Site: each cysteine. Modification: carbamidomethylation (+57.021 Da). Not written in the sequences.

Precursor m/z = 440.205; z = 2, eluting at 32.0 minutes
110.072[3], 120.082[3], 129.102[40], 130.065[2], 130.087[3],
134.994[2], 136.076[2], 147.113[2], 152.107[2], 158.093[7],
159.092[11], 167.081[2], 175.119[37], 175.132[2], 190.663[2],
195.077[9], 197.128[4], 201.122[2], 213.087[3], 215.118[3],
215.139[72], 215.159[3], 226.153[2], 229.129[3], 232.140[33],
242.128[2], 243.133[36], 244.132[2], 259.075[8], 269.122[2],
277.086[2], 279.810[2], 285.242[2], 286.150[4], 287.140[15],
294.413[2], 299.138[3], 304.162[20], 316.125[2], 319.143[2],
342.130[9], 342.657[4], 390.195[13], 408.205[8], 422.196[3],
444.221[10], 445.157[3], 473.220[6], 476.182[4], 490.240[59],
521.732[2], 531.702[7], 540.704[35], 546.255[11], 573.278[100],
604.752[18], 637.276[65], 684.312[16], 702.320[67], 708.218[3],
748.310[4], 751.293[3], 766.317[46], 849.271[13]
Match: LEM[Oxidation]WER
Confidence: high
Runners-up: n/a
Mods: oxidation on M3
Elemental formula: C38H58N10O12S
Calculated monoisotopic mass: 878.3956 Da
Explained intensity: 65%
Organism: Homo sapiens
Residues whose order the peaks leave open: none
Annotation:
158.093 y1-NH3
159.092 immonium W
175.119 y1
215.139 a2
243.133 b2
259.075 int(EM[Oxidation]-H2O)
277.086 int(EM[Oxidation])
286.150 y2-H2O
287.140 y4-CH4SO^2+
304.162 y2
319.143 y4^2+
408.205 parent-CH4SO^2+
490.240 y3
573.278 y4-CH4SO
637.276 y4
702.320 y5-CH4SO
748.310 y5-H2O
766.317 y5

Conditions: Sampled organism(s): Homo sapiens. Cleavage enzyme: trypsin. Frag. method: HCD.